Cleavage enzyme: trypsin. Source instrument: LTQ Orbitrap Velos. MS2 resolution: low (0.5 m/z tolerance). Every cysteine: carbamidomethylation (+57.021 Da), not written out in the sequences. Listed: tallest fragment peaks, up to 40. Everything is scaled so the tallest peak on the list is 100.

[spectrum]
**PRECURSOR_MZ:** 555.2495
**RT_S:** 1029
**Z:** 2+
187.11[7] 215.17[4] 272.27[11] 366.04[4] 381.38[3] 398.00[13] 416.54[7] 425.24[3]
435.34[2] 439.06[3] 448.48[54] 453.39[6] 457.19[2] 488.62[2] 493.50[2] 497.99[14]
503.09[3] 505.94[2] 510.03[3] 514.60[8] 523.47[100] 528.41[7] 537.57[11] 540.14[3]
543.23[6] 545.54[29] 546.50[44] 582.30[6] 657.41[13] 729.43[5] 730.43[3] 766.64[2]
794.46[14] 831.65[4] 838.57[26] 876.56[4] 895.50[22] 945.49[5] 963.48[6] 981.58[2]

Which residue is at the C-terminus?
K, lysine.

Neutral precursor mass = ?
Take the m/z, subtract 1.00728, multiply what remains by 2, and you get 1108.484 Da.

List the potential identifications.
DVTHEM[Oxidation]FSK (confidence 99%)

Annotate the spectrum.
187.11 a2
215.17 b2
381.38 y3
398.00 y6^2
435.34 b4-18
448.48 y7^2
453.39 b4
497.99 y8^2
528.41 y4
546.50 precursor-18^2
582.30 b5
657.41 y5
729.43 b6
730.43 b6 13C
794.46 y6
876.56 b7
895.50 y7
945.49 b8-18
963.48 b8

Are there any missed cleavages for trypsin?
No missed sites.